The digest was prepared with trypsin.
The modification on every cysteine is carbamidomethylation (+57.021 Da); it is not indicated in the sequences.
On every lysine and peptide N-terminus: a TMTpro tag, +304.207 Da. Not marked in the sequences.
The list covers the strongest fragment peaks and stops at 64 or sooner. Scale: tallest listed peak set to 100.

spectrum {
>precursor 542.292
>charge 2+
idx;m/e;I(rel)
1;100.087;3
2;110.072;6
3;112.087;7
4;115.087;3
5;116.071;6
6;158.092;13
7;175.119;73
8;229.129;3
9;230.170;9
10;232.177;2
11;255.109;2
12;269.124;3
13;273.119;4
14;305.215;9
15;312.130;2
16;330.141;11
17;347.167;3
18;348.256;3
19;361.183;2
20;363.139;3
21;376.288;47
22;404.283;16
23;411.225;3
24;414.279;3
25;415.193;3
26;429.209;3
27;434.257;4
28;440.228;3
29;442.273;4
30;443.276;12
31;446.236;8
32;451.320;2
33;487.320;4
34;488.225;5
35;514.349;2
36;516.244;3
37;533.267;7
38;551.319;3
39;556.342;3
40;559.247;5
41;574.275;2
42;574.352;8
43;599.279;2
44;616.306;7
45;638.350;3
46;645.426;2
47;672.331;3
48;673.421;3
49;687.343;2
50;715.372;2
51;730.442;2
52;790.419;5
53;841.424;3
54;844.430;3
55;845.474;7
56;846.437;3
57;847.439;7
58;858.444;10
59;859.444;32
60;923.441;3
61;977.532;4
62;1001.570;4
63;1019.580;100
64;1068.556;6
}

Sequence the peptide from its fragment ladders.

A neutral mass of 1082.569 Da follows from the precursor at m/z 542.292 with charge 2+.

y ions: C-terminus first, starting mass water plus a proton (19.018):
y1 175.119: +156.101 = R
y3 347.167: +172.048 = perhaps D + G (order unknown)
y4 446.236: +99.069 = V
y5 533.267: +87.031 = S
Gap from the last y ion to MH+: 550.31 = perhaps M(+15.99) + V, after taking off the terminal +304.21 (order unknown)

The b-ion series, read from the N-terminus, with a start of 1.007 (one proton):
b1 404.283: +403.276 = V with the terminal +304.21
b2 551.319: +147.036 = M(+15.99)
b3 638.350: +87.031 = S

That gives VM[Oxidation]SV[gap 172.048]R; these steps do not settle the rest.

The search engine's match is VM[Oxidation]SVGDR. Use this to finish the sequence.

The gap of 172.048 is GD, calculated 172.048.
Total: 1082.571 Da calculated, 1082.569 Da from the precursor.

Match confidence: secure, 99%
Marked peaks: 175.119: y1+ +R | 347.167: y3+ +GD | 446.236: y4+ +V | 533.267: y5+ +S | 404.283: b1+ +V | 551.319: b2+ +M[Oxidation] | 638.350: b3+ +S | 158.092: y1-NH3+ | 273.119: y2-NH3+ | 330.141: y3-NH3+ | 429.209: y4-NH3+ | 516.244: y5-NH3+ | 616.306: y6-CH4SO+ | 487.320: b2-CH4SO+ | 574.352: b3-CH4SO+ | 673.421: b4-CH4SO+ | 730.442: b5-CH4SO+ | 845.474: b6-CH4SO+ | 376.288: a1+ | 112.087: Imm-R-NH3 | 305.215: tag ion